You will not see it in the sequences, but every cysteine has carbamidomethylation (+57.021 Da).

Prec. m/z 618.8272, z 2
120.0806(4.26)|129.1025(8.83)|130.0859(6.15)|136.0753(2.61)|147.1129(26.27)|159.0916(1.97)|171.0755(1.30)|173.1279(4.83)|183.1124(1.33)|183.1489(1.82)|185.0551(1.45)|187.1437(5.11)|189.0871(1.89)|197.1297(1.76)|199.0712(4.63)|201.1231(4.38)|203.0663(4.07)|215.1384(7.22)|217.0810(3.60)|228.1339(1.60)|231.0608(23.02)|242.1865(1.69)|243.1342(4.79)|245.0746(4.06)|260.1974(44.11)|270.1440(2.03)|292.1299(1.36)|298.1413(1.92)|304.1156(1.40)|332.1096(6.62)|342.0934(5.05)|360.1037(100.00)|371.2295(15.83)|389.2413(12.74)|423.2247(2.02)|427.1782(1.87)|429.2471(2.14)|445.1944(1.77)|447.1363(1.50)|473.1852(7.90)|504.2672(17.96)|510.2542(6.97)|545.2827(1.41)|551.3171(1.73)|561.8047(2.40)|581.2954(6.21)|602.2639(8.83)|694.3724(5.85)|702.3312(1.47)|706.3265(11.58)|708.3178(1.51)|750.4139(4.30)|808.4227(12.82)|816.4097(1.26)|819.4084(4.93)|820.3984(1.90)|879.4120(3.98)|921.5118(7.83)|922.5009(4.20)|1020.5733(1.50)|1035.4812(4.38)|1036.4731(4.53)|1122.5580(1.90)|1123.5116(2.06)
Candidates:
#1 ESVLNLASFEK [99%]
Mods: none
Monoisotopic mass: 1235.6398 Da
Precursor error: +0.1 ppm
Backbone bonds with an ion: 8 of 10
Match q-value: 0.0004
Stretches of unproven order: E1-S2, F9-E10
Ion assignments: 147.11 y(1), 808.42 y(7), 129.10 y(1)-H2O, 921.51 y(8), 510.25 y(4), 581.30 y(5), 130.09 y(1)-NH3, 694.37 y(6), 199.07 b(2)-H2O, 120.08 imm F, 217.08 b(2), 423.22 y(3), 298.14 b(3)-H2O, 189.09 a(2), 1020.57 y(9)

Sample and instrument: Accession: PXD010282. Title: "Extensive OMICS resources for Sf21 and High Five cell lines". Species in the dataset: Spodoptera frugiperda and Trichoplusia ni. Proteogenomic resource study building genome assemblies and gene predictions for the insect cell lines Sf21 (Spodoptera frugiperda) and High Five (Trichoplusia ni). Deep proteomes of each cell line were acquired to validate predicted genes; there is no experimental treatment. Sample details: strain: High Five; material: cells; extract: tryptic peptides, high pH reversed-phase prefractionated; method: MaxQuant Andromeda peak list, HCD FTMS. Proteins were digested with trypsin. These are deconvoluted peaks, so an ion of higher charge, the precursor included, can appear at its 1+ m/z.